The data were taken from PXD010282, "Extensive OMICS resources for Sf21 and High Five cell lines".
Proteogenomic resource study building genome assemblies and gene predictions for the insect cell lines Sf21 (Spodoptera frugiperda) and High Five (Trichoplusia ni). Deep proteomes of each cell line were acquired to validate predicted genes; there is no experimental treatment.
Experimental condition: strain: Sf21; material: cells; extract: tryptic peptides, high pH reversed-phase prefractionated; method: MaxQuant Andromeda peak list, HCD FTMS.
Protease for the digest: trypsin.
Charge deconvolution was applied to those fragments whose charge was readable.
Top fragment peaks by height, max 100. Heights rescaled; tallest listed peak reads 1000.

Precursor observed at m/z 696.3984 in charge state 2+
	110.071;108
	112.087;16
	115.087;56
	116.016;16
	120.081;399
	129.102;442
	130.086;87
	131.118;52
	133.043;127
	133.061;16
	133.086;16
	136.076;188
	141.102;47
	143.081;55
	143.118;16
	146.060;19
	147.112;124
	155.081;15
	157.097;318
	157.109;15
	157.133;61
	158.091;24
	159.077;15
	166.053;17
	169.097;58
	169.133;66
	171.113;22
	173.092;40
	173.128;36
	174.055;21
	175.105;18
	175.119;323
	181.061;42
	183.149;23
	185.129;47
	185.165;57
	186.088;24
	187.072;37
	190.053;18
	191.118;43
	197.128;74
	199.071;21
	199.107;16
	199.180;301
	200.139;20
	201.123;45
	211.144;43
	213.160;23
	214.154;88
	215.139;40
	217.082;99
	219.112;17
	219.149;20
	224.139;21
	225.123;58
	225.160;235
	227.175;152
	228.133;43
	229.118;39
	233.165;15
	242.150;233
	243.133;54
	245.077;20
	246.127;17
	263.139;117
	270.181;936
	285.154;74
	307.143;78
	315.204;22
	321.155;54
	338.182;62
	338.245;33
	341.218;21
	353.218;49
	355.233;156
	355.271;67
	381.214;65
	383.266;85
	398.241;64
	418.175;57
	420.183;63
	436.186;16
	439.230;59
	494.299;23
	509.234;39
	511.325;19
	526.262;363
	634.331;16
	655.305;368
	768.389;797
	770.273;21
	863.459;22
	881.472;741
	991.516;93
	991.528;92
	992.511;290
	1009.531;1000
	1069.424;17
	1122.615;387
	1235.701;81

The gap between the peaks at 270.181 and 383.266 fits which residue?
The gap equals 113.085 and corresponds to leucine or isoleucine (L/I), which has a residue mass of 113.084.

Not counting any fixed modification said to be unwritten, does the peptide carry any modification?
No, none to report.

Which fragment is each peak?
y1: 175.119
y2: 338.182
y3: 439.230
y4: 526.262
y5: 655.305
y6: 768.389
y7: 881.472
y8: 1009.531
y9: 1122.615
y10: 1235.701
b2: 157.097
b3: 270.181
b4: 383.266
b5: 511.325
y1-H2O: 157.109
y1-NH3: 158.091
y2-NH3: 321.155
y4-NH3: 509.234
y7-H2O: 863.459
y8-H2O: 991.516
y8-NH3: 992.511
b5-NH3: 494.299
a2: 129.102
a4: 355.271
VL-CO internal: 185.165
ES-H2O internal: 199.071
LI-CO internal: 199.180
VL internal: 213.160
IQ-CO internal: 214.154
LE-CO internal: 215.139
ES internal: 217.082
LE-H2O internal: 225.123
LI internal: 227.175
IQ internal: 242.150
LE internal: 243.133
LIQ internal: 355.233
imm(R-NH3): 112.087
imm(Y): 136.076

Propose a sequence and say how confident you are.
GVLIQILESTYR 99%

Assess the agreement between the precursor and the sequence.
The theoretical value, m/z 696.3983, yields a relative error of +0.2 ppm.

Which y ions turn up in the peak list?
y1, y2, y3, y4, y5, y6, y7, y8, y9 and y10.

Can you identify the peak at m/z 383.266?
What appears at m/z 383.266 is b4, namely the first 4 residues (GVLI), charge 1+.